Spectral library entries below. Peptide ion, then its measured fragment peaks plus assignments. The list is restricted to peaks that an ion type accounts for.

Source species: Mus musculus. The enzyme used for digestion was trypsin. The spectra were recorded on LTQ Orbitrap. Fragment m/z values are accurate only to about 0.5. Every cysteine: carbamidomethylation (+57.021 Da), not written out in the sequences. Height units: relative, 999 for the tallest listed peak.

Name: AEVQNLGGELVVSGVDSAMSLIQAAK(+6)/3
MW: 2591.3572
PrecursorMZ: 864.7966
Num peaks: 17
423.29 215 y4
655.08 125 b6
692.43 146 y14²⁺
726.71 218 b15²⁺
736.13 397 y7
969.40 207 y20²⁺
994.38 129 b10-NH3
1011.34 207 b10
1025.36 205 y10
1082.98 218 y22²⁺
1085.48 670 b22²⁺
1110.34 214 b11
1111.37 191 b11+i
1140.46 160 y11
1185.08 471 b24²⁺
1220.60 999 b25²⁺
1296.68 162 y13 or b13
Conf.: 0.99

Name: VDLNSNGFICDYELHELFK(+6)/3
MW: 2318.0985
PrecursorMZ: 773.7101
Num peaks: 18
328.16 156 b3
442.35 38 b4
542.47 62 y4
600.28 71 y9²⁺
680.41 146 y10²⁺
690.74 90 b12-H2O²⁺
702.40 439 y17³⁺
736.77 131 y11²⁺
764.21 223 b13²⁺
810.51 67 y12²⁺
838.99 344 y13²⁺
895.89 470 y14²⁺
939.42 913 y15²⁺
987.60 226 y16-H2O²⁺
996.46 999 y16²⁺
1053.07 727 y17²⁺
1101.60 89 y18-H2O²⁺
1110.56 282 y18²⁺
Conf.: 0.99

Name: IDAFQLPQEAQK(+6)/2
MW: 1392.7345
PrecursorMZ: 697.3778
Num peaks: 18
229.21 34 b2
352.30 34 y3
429.27 113 b4-H2O
430.27 27 b4-H2O+i
447.15 41 b4
481.22 47 y4
557.19 95 b5-H2O
575.36 999 b5
583.37 110 y10²⁺
609.23 45 y5
670.26 182 b6-H2O
706.37 184 y6
785.23 30 b7
819.41 715 y7
913.47 41 b8
947.48 357 y8
1094.39 115 y9
1241.48 157 b11
Conf.: 0.99

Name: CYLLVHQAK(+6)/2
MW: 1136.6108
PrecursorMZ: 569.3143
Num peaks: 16
296.23 260 a2
324.10 181 b2
352.39 101 y3
437.37 391 b3
438.30 36 b3+i
489.45 489 y4 or y8²⁺
560.13 999 prec-H2O²⁺
588.37 410 y5
649.36 88 b5
701.47 492 y6
786.22 120 b6
814.47 577 y7
815.39 45 y7+i
914.46 53 b7
985.56 71 b8
986.48 32 b8+i
Conf.: 0.99